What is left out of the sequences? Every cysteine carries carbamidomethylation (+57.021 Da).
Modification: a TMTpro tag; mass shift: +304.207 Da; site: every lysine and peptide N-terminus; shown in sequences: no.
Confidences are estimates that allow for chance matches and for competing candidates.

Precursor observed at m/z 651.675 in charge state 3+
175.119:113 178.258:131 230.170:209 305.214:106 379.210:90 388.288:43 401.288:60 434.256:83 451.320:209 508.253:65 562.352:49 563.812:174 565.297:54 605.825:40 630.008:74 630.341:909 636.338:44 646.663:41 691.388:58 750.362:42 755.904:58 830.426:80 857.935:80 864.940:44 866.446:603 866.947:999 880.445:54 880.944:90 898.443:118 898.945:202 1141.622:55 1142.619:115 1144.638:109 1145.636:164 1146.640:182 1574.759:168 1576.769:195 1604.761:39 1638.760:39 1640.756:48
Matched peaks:
- y1, 175.119
- y3, 379.210
- y4, 508.253
- b1, 434.256
- b2, 565.297
- b3, 636.338
- b10-H2O^2, 880.944
- precursor-CH4SO^3, 630.341
- tag ion, 305.214
Proposed peptide: EMATM(ox)KEEFGR
How sure: 90%
Next best: none close
Mods: oxidation on M5
Calculated monoisotopic mass: 1951.9993 Da
Explained intensity: 26%
Bonds covered: 6 of 10
Species: Mus musculus
Neutral mass: 1952.003 Da
Order not shown by the fragments: T4-E7, F9-G10

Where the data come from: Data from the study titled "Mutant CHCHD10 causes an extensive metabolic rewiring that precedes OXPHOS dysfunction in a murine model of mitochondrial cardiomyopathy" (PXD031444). Organism(s): Mus musculus. Conditions of this sample: material: heart. Digestion enzyme: trypsin. The measurements used Orbitrap Fusion Lumos as the mass spectrometer and HCD for fragmentation.